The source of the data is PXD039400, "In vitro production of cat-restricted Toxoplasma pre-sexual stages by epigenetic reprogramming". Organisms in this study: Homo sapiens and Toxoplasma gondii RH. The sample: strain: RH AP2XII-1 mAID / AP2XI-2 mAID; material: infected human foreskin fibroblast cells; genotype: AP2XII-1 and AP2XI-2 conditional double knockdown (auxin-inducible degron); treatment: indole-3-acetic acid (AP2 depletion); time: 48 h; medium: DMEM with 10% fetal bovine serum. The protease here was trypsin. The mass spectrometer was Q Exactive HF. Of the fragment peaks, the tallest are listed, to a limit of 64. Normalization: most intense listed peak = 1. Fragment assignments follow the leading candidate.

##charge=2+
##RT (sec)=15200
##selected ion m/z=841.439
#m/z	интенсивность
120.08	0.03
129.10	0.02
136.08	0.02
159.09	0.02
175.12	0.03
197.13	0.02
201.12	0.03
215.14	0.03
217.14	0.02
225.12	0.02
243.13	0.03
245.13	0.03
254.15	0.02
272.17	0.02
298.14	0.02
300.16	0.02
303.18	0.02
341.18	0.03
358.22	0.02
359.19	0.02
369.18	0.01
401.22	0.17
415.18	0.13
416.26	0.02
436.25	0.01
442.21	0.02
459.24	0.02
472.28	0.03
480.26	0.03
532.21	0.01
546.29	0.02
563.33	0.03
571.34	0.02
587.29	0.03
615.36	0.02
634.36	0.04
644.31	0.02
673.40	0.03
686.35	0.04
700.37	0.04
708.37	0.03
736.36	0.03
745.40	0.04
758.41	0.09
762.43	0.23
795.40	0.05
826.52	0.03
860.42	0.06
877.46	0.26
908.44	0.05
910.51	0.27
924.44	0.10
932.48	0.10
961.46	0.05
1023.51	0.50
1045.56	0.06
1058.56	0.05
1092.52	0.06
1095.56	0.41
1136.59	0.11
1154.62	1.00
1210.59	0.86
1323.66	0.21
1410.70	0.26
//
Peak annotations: 120.08 = imm(F) | 175.12 = y1 | 197.13 = int TL-H2O | 201.12 = int LS | 215.14 = int TL | 254.15 = b3-H2O | 300.16 = int LDA | 303.18 = y3 | 341.18 = b4-H2O | 359.19 = b4 | 416.26 = y4 | 472.28 = b5 | 563.33 = y5 | 634.36 = y6 | 745.40 = y7-NH3 | 762.43 = y7 | 860.42 = y8-NH3 | 877.46 = y8 | 1095.56 = y10 | 1210.59 = y11 | 1323.66 = y12 | 1410.70 = y13
Ranked matches:
1. GTLSLDAFDQAFLAGR - 0.90
Modified residues: none
Species: Toxoplasma gondii
Precursor neutral mass: 1680.863 Da